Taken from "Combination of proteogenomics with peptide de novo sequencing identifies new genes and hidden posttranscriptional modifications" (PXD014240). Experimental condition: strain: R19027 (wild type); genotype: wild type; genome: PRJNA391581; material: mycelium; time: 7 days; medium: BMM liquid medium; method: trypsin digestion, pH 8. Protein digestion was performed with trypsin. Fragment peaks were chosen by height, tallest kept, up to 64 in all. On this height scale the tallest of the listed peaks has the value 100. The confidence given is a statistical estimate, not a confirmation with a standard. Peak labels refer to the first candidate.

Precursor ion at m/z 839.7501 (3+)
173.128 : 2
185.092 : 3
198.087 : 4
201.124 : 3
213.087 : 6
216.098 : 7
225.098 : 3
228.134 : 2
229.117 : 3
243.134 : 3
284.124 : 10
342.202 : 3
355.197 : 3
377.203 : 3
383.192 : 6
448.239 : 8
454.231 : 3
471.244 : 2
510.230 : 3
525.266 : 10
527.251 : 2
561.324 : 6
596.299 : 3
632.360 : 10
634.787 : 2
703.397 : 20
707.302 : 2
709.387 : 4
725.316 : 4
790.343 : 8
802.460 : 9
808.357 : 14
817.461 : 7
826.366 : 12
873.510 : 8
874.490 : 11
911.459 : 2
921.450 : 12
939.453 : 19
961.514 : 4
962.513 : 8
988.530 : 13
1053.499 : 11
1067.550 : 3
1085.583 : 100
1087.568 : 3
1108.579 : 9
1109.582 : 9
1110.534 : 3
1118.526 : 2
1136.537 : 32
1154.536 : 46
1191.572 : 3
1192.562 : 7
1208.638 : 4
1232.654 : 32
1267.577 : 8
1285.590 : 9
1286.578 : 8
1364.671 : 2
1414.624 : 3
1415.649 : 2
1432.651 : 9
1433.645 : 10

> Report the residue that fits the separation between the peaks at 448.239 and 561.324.
gap=113.085; residue=leucine or isoleucine (L/I); residue mass=113.084

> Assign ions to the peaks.
377.203: y3, 448.239: y4, 561.324: y5, 632.360: y6, 703.397: y7, 802.460: y8, 873.510: y9, 988.530: y10, 1085.583: y11, 1232.654: y12, 225.098: b2, 510.230: b5, 725.316: b7, 826.366: b8, 939.453: b9, 1053.499: b10, 527.251: b10(2+), 1154.536: b11, 1285.590: b12, 1432.651: b13, 707.302: b7-H2O, 808.357: b8-H2O, 921.450: b9-H2O, 1136.537: b11-H2O, 1267.577: b12-H2O, 634.787: b12-NH3(2+), 911.459: a9, 185.092: internal PD-CO, 198.087: internal QS-H2O, 201.124: internal LD-CO, 213.087: internal PD, 216.098: internal QS, 228.134: internal IN, 229.117: internal LD, 284.124: internal PDA, 383.192: internal PDAV, 454.231: internal PDAVA, 525.266: internal PDAVAA, 1433.645: b13 isotope

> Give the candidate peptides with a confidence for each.
HSGLDQSTINTMFPDAVAAIATEK - confident, 99%